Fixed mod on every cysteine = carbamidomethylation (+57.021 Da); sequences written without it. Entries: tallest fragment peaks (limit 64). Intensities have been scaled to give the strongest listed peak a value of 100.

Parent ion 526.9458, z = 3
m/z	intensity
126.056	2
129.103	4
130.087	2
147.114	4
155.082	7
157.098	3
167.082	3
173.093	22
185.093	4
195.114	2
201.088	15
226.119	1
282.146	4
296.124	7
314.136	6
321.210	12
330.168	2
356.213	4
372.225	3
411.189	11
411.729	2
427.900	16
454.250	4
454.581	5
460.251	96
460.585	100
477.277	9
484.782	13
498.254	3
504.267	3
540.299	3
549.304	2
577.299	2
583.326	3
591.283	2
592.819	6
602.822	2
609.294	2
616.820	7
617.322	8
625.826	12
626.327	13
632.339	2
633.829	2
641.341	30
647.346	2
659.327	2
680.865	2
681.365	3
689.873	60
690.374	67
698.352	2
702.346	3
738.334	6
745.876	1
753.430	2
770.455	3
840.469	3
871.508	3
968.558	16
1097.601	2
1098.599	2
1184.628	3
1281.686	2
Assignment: AEPPSEPTEIRPQK - very high
Modifications: none | Elemental formula: C68H111N19O24 | Theoretical neutral mass: 1577.8049 Da | Error: +6.7 ppm | Intensity explained: 81% | Cleavages seen: 10 of 13 | Source protein: Oxysterols receptor LXR-alpha (NR1H3, Q13133) | Protein positions: 70-83 | Measured neutral mass: 1577.816 Da
Explained peaks:
147.114 y1
372.225 y3
321.210 y5++
770.455 y6
871.508 y7
968.558 y8
484.782 y8++
1097.601 y9
549.304 y9++
1184.628 y10
592.819 y10++
1281.686 y11
641.341 y11++
427.900 y11+++
689.873 y12++
460.251 y12+++
201.088 b2
129.103 y1-H2O
130.087 y1-NH3
753.430 y6-NH3
540.299 y9-H2O++
632.339 y11-H2O++
680.865 y12-H2O++
681.365 y12-NH3++
745.876 y13-NH3++
173.093 a2
282.146 int(PPS)
296.124 int(PSE-H2O)
314.136 int(PSE)
411.189 int(EPPS)
609.294 int(PPSEPT)
460.585 y12+++ isotope
690.374 y12++ isotope
1098.599 y9 isotope

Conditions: organism=Homo sapiens. Proteolysis: trypsin. Frag. method: HCD.